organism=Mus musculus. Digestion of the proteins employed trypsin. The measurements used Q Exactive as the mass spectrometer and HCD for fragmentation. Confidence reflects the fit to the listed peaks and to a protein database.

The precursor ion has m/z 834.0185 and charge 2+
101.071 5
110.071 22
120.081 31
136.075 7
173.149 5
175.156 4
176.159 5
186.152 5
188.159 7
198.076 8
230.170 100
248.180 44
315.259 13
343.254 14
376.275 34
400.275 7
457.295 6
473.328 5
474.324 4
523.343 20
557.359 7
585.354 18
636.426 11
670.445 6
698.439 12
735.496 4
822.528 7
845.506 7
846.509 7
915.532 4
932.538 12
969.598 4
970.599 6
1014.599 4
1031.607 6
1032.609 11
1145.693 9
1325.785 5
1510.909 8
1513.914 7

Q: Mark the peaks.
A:
y1 +K[TMT6plex] 376.275
y2 +F 523.343
y3 +I 636.426
y4 +V 735.496
y5 +S 822.528
y6 +F 969.598
b1 +[TMT6plex]-L 343.254
b2 +G 400.275
b3 +G 457.295
b4 +Q 585.354
b5 +L 698.439
b6 +F 845.506
b7 +S 932.538
b8 +V 1031.607
a1 315.259
a4 557.359
a5 670.445
Imm-Q 101.071
Imm-F 120.081
whole tag 230.170
b6 isotope 846.509

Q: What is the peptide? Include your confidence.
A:
  [TMT6plex]-LGGQLFSVIFK[TMT6plex]: secure, 99%

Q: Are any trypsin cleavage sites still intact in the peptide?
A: Missed sites: 0.

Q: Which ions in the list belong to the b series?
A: b1, b2, b3, b4, b5, b6, b7 and b8.

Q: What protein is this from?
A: 4'-phosphopantetheine phosphatase (Pank4, Q80YV4), residues 804 to 814.

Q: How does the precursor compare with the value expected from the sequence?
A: +0.1 ppm, based on a calculated m/z of 834.0185.